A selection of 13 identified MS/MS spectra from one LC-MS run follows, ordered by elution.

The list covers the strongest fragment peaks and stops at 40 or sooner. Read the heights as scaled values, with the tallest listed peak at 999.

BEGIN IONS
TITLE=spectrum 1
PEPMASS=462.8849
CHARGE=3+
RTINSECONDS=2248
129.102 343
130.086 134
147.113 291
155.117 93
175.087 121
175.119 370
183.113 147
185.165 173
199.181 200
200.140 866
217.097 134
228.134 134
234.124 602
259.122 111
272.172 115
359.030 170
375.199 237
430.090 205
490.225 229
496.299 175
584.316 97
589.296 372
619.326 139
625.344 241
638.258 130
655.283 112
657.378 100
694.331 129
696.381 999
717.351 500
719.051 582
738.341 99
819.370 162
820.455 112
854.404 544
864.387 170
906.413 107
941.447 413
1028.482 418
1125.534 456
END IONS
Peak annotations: 234.124 [a2+], 854.404 [y7+], 717.351 [y6+], 1125.534 [y10+], 1028.482 [y9+], 941.447 [y8+], 589.296 [y5+], 175.119 [y1+], 375.199 [y3+], 490.225 [y4+]
Best hit: NFPSSHQVDAER - 99%
Cleavages seen: 9 of 11 | Neutral mass: 1385.633 Da

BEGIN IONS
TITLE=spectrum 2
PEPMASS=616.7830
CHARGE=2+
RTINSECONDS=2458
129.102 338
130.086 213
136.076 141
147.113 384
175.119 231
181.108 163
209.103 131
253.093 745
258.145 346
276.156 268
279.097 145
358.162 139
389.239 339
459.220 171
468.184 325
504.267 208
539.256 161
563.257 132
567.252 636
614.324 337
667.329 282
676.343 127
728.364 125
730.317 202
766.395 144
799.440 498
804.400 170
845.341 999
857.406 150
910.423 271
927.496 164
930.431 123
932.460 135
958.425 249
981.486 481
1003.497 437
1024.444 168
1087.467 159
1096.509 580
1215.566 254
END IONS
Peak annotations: 614.324 [y5+], 175.119 [y1+], 857.406 [y7+], 728.364 [y6+]
Best hit: IDM(+15.99)ENPVQDR - 90%
Cleavages seen: 4 of 9 | Neutral mass: 1231.551 Da
Apparently also in the isolation window: HDSQVYDLEK, charge 2, m/z 617.29; its peaks: 147.113 [y1+], 253.093 [b2+], 276.156 [y2+], 389.239 [y3+], 468.184 [b4+], 504.267 [y4+], 567.252 [b5+], 667.329 [y5+], 730.317 [b6+], 766.395 [y6+], 845.341 [b7+], 958.425 [b8+], 981.486 [y8+], 1087.467 [b9+], 1096.509 [y9+]

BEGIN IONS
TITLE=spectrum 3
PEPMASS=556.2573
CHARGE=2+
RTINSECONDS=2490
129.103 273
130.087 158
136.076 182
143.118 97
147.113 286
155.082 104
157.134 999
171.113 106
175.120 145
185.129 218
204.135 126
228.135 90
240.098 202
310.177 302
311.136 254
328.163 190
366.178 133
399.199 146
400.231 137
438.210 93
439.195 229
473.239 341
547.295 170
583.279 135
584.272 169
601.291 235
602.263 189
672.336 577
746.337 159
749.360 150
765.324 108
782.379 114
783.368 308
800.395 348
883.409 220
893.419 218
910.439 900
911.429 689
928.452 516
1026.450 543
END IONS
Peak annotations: 147.113 [y1+], 129.103 [y1-H2O+], 136.076 [imm. Y], 746.337 [y6+], 130.087 [y1-NH3+], 583.279 [y5+], 366.178 [b3+], 204.135 [y2+]
Best hit: DLHYSYEGK - 90%
Cleavages seen: 4 of 8 | Neutral mass: 1110.500 Da
Apparently also in the isolation window: AIQQAQYYK, charge 2, m/z 556.79; its peaks: 185.129 [b2+], 310.177 [y2+], 473.239 [y3+], 672.336 [y5+], 800.395 [y6+], 928.452 [y7+]

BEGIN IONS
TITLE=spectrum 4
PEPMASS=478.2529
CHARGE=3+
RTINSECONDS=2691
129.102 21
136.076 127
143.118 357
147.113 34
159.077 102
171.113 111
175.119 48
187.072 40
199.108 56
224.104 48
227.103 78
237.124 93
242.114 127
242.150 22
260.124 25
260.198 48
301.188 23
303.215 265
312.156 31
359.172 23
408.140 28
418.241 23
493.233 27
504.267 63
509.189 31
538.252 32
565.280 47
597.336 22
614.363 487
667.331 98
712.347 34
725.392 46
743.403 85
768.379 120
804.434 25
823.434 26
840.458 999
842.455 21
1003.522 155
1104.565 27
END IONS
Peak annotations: 840.458 [y7+], 614.363 [y5+], 143.118 [a2+], 303.215 [y2+], 1003.522 [y8+], 242.114 [internal AST-H2O], 136.076 [imm. Y], 171.113 [b2+], 159.077 [internal AS], 743.403 [y6+], 227.103 [internal PE], 199.108 [internal PE-CO], 175.119 [y1+], 725.392 [y6-H2O+], 538.252 [internal PEPVD], 312.156 [internal PVD], 1104.565 [y9+], 823.434 [y7-NH3+], 260.124 [internal AST], 418.241 [y3+], 597.336 [y5-NH3+], 242.150 [b3+]
Best hit: GIASTYPEPVDKR - 99%
Cleavages seen: 10 of 12 | Neutral mass: 1431.737 Da

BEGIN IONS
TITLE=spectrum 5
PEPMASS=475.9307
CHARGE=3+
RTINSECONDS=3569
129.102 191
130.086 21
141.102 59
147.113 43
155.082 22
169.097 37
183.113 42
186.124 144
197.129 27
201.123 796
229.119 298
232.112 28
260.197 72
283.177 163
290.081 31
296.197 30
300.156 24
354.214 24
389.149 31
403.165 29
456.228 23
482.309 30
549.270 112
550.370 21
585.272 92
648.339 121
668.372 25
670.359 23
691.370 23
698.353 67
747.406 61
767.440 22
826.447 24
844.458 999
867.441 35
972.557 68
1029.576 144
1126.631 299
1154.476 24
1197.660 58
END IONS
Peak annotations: 844.458 [y7+], 201.123 [a2+], 1126.631 [y10+], 229.119 [b2+], 129.102 [y1-H2O+], 283.177 [internal PGK], 1029.576 [y9+], 186.124 [internal GK], 648.339 [y5+], 549.270 [y4+], 585.272 [internal PVVC(+57.02)E], 260.197 [y2+], 972.557 [y8+], 698.353 [internal PVVC(+57.02)EL], 747.406 [y6+], 141.102 [internal AP-CO], 1197.660 [y11+], 147.113 [y1+], 169.097 [internal AP], 389.149 [internal VC(+57.02)E], 290.081 [internal C(+57.02)E], 296.197 [internal PVV], 403.165 [internal C(+57.02)EL], 197.129 [internal PV], 354.214 [internal APGK], 300.156 [b3+], 826.447 [y7-H2O+], 456.228 [internal PVVC(+57.02)], 155.082 [internal PG], 130.086 [y1-NH3+]
Best hit: DLAPGKPVVC(+57.02)ELK - 99%
Cleavages seen: 10 of 12 | Neutral mass: 1424.770 Da

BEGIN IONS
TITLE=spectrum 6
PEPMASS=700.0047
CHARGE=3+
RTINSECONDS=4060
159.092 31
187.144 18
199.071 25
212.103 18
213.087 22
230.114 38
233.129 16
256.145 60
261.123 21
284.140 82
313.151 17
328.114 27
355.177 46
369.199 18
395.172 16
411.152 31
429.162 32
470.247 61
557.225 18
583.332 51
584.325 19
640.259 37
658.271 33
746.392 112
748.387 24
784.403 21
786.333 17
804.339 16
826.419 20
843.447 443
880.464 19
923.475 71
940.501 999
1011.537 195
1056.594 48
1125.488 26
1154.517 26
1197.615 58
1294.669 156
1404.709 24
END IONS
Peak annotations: 940.501 [y8+], 843.447 [y7+], 1011.537 [y9+], 1294.669 [y11+], 746.392 [y6+], 284.140 [internal PW], 923.475 [y8-NH3+], 470.247 [y4+], 256.145 [internal PW-CO], 1197.615 [y10+], 583.332 [y5+], 355.177 [internal PWA], 230.114 [internal TQ], 658.271 [b6-H2O+], 429.162 [b4-H2O+], 159.092 [imm. W], 328.114 [b3-H2O+], 199.071 [b2-H2O+], 1404.709 [y12-H2O+], 261.123 [internal PY], 826.419 [y14++], 212.103 [internal TQ-H2O], 369.199 [y3+], 557.225 [b5-H2O+], 786.333 [b7-H2O+], 804.339 [b7+], 233.129 [internal PY-CO]
Best hit: ESETQTQPWAPPYITHGR - 99%
Cleavages seen: 10 of 17 | Neutral mass: 2096.992 Da

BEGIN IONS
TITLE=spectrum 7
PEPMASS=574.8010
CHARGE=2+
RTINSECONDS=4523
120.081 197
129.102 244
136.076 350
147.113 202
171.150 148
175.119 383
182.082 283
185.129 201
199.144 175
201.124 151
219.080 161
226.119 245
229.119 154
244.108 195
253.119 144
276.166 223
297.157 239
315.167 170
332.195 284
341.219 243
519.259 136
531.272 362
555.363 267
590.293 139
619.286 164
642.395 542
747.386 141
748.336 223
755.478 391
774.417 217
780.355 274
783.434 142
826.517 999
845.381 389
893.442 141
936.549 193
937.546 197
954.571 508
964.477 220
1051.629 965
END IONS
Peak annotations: 175.119 [y1+], 780.355 [y6+], 964.477 [y8+], 185.129 [b2+], 120.081 [imm. F], 893.442 [y7+]
Best hit: LAALFDDEVR - 90%
Cleavages seen: 4 of 9 | Neutral mass: 1147.587 Da

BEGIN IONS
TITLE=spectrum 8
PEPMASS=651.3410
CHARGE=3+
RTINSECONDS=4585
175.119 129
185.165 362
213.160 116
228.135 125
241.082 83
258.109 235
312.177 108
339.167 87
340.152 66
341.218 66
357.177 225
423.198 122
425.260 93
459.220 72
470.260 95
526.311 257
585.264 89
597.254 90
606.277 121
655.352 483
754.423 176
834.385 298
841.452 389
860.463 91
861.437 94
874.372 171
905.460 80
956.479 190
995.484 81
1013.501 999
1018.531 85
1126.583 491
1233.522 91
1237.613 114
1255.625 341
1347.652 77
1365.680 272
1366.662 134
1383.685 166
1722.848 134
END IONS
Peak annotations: 1013.501 [y9+], 1126.583 [y10+], 655.352 [y5+], 841.452 [y7+], 185.165 [a2+], 1255.625 [y11+], 1365.680 [y12-H2O+], 526.311 [y4+], 258.109 [internal QE], 357.177 [internal VQE], 956.479 [y8+], 754.423 [y6+], 1383.685 [y12+], 1366.662 [y12-NH3+], 175.119 [y1+], 228.135 [internal VQ], 213.160 [b2+], 1237.613 [y11-H2O+], 312.177 [y2+], 470.260 [b4+], 425.260 [y3+], 339.167 [internal VQE-H2O], 995.484 [y9-H2O+], 341.218 [b3+]
Best hit: LVQEVQELGDSVETLHR - 99%
Cleavages seen: 15 of 16 | Neutral mass: 1951.001 Da

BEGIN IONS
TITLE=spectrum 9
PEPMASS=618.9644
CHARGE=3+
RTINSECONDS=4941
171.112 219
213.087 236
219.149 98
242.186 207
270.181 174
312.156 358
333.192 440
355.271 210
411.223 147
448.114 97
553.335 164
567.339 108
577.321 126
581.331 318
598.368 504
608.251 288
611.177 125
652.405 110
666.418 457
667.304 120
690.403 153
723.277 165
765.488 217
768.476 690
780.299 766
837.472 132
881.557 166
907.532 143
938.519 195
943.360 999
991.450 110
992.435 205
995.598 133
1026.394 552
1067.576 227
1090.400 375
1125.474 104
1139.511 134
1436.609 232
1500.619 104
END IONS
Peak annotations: 943.360 [y7+], 780.299 [y6+], 1026.394 [y8-CH4SO+], 666.418 [b6+], 333.192 [y2+], 1090.400 [y8+], 312.156 [internal PDV], 608.251 [y4+], 213.087 [internal PD], 1436.609 [y12-CH4SO+], 765.488 [b7+], 355.271 [b3+], 242.186 [b2+], 723.277 [y5+], 411.223 [internal PDVV], 1500.619 [y12+], 1125.474 [y9-CH4SO+], 448.114 [internal GDC(+57.02)D]
Best hit: IKIPDVVM(+15.99)YGDC(+57.02)DWK - 99%
Cleavages seen: 9 of 14 | Neutral mass: 1853.871 Da
Apparently also in the isolation window: AVETFLETISK, charge 2, m/z 619.34; its peaks: 171.112 [b2+], 577.321 [y5+], 690.403 [y6+], 837.472 [y7+], 938.519 [y8+]

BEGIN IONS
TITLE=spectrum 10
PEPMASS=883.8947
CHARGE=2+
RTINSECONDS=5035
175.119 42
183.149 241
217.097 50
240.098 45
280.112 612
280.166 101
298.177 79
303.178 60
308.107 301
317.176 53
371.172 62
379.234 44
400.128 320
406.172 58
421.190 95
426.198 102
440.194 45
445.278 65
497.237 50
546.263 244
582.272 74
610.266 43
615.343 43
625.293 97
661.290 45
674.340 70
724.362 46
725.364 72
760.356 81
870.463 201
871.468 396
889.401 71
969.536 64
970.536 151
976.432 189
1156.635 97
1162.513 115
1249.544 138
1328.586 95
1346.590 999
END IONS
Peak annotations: 1346.590 [y11+], 280.112 [a2+], 308.107 [b2+], 546.263 [y4+], 976.432 [y8+], 1249.544 [y10+], 1162.513 [y9+], 280.166 [internal IPS-H2O], 1328.586 [y11-H2O+], 421.190 [b3+], 760.356 [y6+], 298.177 [internal IPS], 889.401 [y7+], 371.172 [internal PSW], 303.178 [y2+], 661.290 [y5+], 175.119 [y1+]
Best hit: C(+57.02)FIPSWSEVDNEQR - 99%
Cleavages seen: 11 of 13 | Neutral mass: 1765.775 Da

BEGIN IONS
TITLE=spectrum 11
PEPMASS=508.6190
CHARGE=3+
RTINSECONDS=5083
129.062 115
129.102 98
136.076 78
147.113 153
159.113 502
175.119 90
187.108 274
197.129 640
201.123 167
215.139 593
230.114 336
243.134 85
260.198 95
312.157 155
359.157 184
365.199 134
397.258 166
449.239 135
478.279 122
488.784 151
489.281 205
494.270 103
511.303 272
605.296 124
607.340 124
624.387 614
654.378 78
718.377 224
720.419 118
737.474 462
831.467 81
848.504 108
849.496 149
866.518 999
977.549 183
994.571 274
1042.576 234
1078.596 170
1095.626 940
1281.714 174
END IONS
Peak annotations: 866.518 [y7+], 1095.626 [y9+], 624.387 [y5+], 215.139 [a2+], 159.113 [internal SV-CO], 737.474 [y6+], 230.114 [internal TQ], 187.108 [internal SV], 994.571 [y8+], 511.303 [y4+], 489.281 [y8-NH3++], 359.157 [internal TQE], 977.549 [y8-NH3+], 1281.714 [y11+], 1078.596 [y9-NH3+], 201.123 [internal IS], 397.258 [y3+], 312.157 [b3-H2O+], 147.113 [y1+], 488.784 [y8-H2O++], 849.496 [y7-NH3+], 478.279 [internal ILNH], 848.504 [y7-H2O+], 494.270 [y4-NH3+], 129.102 [y1-H2O+], 260.198 [y2+], 243.134 [b2+]
Best hit: EISVTQEILNHIK - 99%
Cleavages seen: 10 of 12 | Neutral mass: 1522.835 Da

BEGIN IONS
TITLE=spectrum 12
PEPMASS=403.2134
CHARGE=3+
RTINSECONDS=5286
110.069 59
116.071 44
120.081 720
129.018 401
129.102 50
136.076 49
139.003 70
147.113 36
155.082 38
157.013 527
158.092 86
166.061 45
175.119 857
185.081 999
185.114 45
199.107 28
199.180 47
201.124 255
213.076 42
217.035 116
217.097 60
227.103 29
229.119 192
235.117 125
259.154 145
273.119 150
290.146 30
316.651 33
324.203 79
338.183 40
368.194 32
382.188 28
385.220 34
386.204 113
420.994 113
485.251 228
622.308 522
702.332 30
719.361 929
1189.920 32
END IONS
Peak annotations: 719.361 [y5+], 175.119 [y1+], 120.081 [imm. F], 622.308 [y4+], 201.124 [internal DL-CO], 485.251 [y3+], 229.119 [internal DL], 235.117 [internal PH], 158.092 [y1-NH3+], 110.069 [imm. H], 136.076 [imm. Y], 338.183 [y2+], 702.332 [y5-NH3+], 382.188 [internal PHF]
Best hit: FDLLPHFYR - 99%
Cleavages seen: 5 of 8 | Neutral mass: 1206.618 Da

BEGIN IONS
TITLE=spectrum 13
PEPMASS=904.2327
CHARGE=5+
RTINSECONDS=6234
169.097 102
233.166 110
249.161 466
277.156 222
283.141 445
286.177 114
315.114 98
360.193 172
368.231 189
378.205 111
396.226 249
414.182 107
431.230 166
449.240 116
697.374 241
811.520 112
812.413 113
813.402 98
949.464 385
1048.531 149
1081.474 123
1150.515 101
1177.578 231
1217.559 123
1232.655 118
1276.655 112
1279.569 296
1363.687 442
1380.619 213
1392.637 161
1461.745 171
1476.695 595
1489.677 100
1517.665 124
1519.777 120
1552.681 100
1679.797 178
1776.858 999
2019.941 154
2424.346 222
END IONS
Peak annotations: 1776.858 [y15+], 249.161 [a2+], 283.141 [internal PAN], 1363.687 [y11+], 949.464 [y7+], 396.226 [internal LPAN], 697.374 [y5+], 1177.578 [y9+], 277.156 [b2+], 1679.797 [y14+], 360.193 [b3-H2O+], 431.230 [b4-H2O+], 1048.531 [y8+], 1519.777 [y13+], 449.240 [b4+], 286.177 [internal LTA], 812.413 [y6+], 1276.655 [y10+], 378.205 [b3+], 414.182 [internal PC(+57.02)GV], 169.097 [internal PA], 315.114 [internal PC(+57.02)G]
Best hit: YLTALPANIMTPTIFGHHC(+57.02)AEELC(+57.02)PC(+57.02)GVSVEVHDHNWIK - 90%
Cleavages seen: 13 of 38 | Neutral mass: 4516.127 Da

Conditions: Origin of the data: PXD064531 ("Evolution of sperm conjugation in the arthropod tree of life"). Experimental condition: organism: Cuerna striata; material: spermatostyles (pooled from several males); extract: SDS-PAGE gel slice, in-gel tryptic digest; fraction: gel slice 2. Proteolytic enzyme: trypsin. Spectra were acquired on Orbitrap Fusion Lumos.